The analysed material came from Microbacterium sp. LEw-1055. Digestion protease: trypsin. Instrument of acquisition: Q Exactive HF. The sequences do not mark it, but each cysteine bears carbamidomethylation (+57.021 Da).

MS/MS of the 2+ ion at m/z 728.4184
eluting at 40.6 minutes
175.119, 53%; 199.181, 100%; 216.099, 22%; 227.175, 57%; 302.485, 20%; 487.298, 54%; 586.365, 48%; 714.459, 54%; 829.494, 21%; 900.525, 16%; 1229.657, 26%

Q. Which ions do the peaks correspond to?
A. y1 (175.119); a2 (199.181); int. TN (216.099); b2 (227.175); y4 (487.298); y5 (586.365); y6 (714.459); y7 (829.494); y8 (900.525); y11 (1229.657)

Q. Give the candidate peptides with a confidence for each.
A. LLTNNADKVAQLR
ID confidence: 99%
Not ruled out: none close

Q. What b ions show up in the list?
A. b2.